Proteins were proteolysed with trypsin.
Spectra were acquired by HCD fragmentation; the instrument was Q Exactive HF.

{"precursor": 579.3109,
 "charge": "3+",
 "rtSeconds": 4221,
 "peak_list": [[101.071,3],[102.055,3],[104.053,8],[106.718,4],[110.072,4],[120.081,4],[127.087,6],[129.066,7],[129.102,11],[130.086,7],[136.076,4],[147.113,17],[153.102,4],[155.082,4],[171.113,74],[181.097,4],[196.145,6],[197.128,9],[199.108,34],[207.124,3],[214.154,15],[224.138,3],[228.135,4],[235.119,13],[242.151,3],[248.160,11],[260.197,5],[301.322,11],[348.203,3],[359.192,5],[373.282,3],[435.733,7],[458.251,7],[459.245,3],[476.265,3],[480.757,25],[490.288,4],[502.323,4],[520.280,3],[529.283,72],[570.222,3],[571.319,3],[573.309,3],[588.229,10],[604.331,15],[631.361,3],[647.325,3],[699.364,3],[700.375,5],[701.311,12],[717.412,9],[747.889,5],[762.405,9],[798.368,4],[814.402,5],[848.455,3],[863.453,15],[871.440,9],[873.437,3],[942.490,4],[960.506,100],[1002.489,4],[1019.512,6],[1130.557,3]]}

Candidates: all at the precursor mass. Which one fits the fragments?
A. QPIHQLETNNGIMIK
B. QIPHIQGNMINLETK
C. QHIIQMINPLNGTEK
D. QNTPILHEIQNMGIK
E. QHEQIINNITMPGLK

B.

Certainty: 99%
Matched peaks:
a1+ 101.071
imm E 102.055
imm M 104.053
imm H 110.072
y1-H2O+ 129.102
y1-NH3+ 130.086
y1+ 147.113
a2+ 214.154
b2-H2O+ 224.138
b2+ 242.151
y2+ 248.160
internal IPH 348.203
y3-H2O+ 359.192
b8-H2O++ 435.733
b4-H2O+ 458.251
b4+ 476.265
y4+ 490.288
precursor-H2O+++ 573.309
y5+ 604.331
internal PHIQGN 647.325
y12++ 699.364
b6-NH3+ 700.375
b6+ 717.412
y13++ 747.889
y7+ 848.455
b8-NH3+ 871.440
b9-NH3+ 1002.489
b9+ 1019.512
y10-NH3+ 1130.557
Likely interfering peptide: TPPTMEEILK, charge 2, m/z 579.81; its peaks: b2+ 199.108, y2+ 260.197, y3+ 373.282, y4+ 502.323, y6+ 762.405, y7+ 863.453, y8+ 960.506